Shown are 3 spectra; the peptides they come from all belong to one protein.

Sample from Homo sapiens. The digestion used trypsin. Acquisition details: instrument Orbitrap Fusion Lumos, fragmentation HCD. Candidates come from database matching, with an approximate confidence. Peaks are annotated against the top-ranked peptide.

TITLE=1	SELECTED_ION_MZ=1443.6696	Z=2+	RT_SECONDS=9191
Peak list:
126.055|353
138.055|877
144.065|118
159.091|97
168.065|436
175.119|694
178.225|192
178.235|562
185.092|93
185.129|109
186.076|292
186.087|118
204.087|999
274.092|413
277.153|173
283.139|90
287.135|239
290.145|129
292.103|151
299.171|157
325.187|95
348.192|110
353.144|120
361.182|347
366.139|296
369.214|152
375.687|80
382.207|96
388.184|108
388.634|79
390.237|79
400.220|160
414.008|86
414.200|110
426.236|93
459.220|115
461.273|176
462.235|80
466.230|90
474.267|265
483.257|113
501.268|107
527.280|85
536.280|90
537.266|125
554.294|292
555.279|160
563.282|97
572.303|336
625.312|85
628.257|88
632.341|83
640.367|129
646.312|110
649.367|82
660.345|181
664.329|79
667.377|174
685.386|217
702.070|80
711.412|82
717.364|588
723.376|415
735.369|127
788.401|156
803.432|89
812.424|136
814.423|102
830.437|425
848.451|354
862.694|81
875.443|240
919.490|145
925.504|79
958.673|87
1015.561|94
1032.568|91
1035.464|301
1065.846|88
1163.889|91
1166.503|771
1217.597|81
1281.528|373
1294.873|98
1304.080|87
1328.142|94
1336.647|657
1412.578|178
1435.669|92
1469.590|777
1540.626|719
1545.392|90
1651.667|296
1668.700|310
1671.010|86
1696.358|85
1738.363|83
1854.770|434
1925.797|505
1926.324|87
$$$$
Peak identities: {"175.119": "y1+ +R", "290.145": "y2+ +D", "361.182": "y3+ +A", "474.267": "y4+ +L", "660.345": "y5+ +W", "717.364": "y6+ +G", "788.401": "y7+ +A", "875.443": "y8+ +S", "1035.464": "y9+ +C[Carbamidomethyl]", "1166.503": "y10+ +M", "1281.528": "y11+ +D", "1412.578": "y12+ +M", "1469.590": "y13+ +G", "1540.626": "y14+ +A", "1668.700": "y15+ +Q", "1854.770": "y16+ +W", "1925.797": "y17+ +A", "185.129": "b2+ +LA", "572.303": "b6+", "685.386": "b7+ +L", "848.451": "b8+ +Y", "1032.568": "b10+ +LA", "1651.667": "y15-NH3+", "369.214": "b4-H2O+", "426.236": "b5-H2O+", "554.294": "b6-H2O+", "555.279": "b6-NH3+", "667.377": "b7-H2O+", "830.437": "b8-H2O+", "186.087": "int. GQ", "277.153": "int. LY", "287.135": "int. TGQ", "299.171": "int. GQL", "348.192": "int. YLA", "388.184": "int. TTGQ", "390.237": "int. LYL", "400.220": "int. TGQL", "461.273": "int. LYLA", "462.235": "int. GQLY", "159.091": "immonium W"}
Potential peptides:
  LATTGQLYLAWQAGMDMC[Carbamidomethyl]SAGWLADR (confidence 99%)

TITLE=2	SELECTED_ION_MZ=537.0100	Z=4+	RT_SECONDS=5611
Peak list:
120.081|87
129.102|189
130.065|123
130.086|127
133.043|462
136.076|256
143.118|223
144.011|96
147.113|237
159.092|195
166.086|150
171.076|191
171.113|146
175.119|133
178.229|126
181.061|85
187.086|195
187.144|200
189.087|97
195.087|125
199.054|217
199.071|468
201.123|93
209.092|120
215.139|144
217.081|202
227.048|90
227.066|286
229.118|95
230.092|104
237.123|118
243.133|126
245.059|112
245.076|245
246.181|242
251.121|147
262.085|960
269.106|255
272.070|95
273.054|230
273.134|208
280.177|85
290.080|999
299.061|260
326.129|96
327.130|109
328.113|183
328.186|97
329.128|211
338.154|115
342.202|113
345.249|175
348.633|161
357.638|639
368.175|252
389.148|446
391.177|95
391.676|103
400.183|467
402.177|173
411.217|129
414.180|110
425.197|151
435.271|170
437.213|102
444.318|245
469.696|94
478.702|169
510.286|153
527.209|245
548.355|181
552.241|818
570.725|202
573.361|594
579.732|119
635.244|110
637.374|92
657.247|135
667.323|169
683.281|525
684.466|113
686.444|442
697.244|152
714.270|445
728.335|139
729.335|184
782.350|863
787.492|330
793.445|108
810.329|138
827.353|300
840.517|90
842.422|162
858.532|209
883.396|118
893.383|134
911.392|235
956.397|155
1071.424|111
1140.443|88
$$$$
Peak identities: {"147.113": "y1+ +K", "246.181": "y2+ +V", "345.249": "y3+ +V", "444.318": "y4+ +V", "573.361": "y5+ +E", "686.444": "y6+ +L", "787.492": "y7+ +T", "858.532": "y8+ +A", "290.080": "b2+ +C[Carbamidomethyl]E", "389.148": "b3+ +V", "657.247": "b5+ +MH", "329.128": "b5++", "714.270": "b6+ +G", "357.638": "b6++", "827.353": "b7+ +I", "414.180": "b7++", "956.397": "b8+ +E", "478.702": "b8++", "1071.424": "b9+ +D", "579.732": "b10++ +S", "129.102": "y1-H2O+", "130.086": "y1-NH3+", "840.517": "y8-H2O+", "272.070": "b2-H2O+", "348.633": "b6-H2O++", "469.696": "b8-H2O++", "527.209": "b9-H2O++", "1140.443": "b10-H2O+", "570.725": "b10-H2O++", "635.244": "b11-H2O++", "133.043": "a1+", "262.085": "a2+", "143.118": "int. GI-CO", "171.113": "int. GI", "187.144": "int. TL-CO", "189.087": "int. SE-CO", "195.087": "int. HG", "199.071": "int. SE-H2O", "201.123": "int. EV-CO", "215.139": "int. TL", "217.081": "int. SE", "227.066": "int. ED-H2O", "229.118": "int. EV", "243.133": "int. IE", "245.076": "int. ED", "269.106": "int. MH", "326.129": "int. MHG", "328.186": "int. EVV", "342.202": "int. LEV", "368.175": "int. VMH", "425.197": "int. VMHG", "437.213": "int. HGIE"}
Potential peptides:
  C[Carbamidomethyl]EVMHGIEDSEATLEVVVK (confidence 99%)

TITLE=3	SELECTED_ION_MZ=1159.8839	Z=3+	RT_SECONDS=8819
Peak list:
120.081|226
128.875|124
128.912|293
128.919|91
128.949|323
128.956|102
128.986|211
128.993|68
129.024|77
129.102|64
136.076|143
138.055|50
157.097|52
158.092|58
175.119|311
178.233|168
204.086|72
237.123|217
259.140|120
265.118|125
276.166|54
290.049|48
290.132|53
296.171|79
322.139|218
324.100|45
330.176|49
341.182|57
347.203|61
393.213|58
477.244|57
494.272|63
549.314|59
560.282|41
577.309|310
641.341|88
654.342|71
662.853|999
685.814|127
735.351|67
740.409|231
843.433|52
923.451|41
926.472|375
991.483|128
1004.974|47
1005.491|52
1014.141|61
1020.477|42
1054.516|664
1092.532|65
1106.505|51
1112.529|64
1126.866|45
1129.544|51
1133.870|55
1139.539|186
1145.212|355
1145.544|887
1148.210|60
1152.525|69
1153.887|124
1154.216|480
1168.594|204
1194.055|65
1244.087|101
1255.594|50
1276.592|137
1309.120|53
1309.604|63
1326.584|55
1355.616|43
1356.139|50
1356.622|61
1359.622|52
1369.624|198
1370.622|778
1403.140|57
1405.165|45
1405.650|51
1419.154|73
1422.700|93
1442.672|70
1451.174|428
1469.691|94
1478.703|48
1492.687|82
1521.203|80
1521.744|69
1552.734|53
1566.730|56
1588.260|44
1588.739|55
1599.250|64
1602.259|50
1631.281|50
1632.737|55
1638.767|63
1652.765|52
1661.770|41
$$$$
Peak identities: {"175.119": "y1+ +R", "276.166": "y2+ +T", "347.203": "y3+ +A", "494.272": "y4+ +F", "641.341": "y5+ +F", "740.409": "y6+ +V", "926.472": "y8+ +GE", "1168.594": "y10+ +LE", "662.853": "y11++ +R", "843.433": "y14++ +FVD", "923.451": "y15++ +C[Carbamidomethyl]", "1004.974": "y16++ +Y", "1054.516": "y17++ +V", "1244.087": "y20++ +TYD", "1451.174": "y24++", "265.118": "b2+ +TY", "322.139": "b3+ +G", "577.309": "b5+ +VR", "991.483": "b9+", "1092.532": "b10+ +T", "1255.594": "b11+ +Y", "1370.622": "b12+ +D", "685.814": "b12++", "1469.691": "b13+ +V", "735.351": "b13++", "1276.592": "b21++", "1369.624": "b23++ +GE", "1419.154": "b24++ +V", "1492.687": "b25++ +F", "158.092": "y1-NH3+", "259.140": "y2-NH3+", "330.176": "y3-NH3+", "477.244": "y4-NH3+", "654.342": "y11-NH3++", "1422.700": "y12-NH3+", "560.282": "b5-NH3+", "237.123": "a2+", "549.314": "a5+", "1153.887": "p-H2O+++", "1154.216": "p-NH3+++", "129.102": "int. GV-CO", "157.097": "int. GV", "324.100": "int. YC[Carbamidomethyl]", "120.081": "immonium F", "136.076": "immonium Y"}
Potential peptides:
  TYGVRPSTETYDVYC[Carbamidomethyl]FVDRLEGEVFFATR (confidence 99%)

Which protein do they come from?
Aggrecan core protein (ACAN, P16112).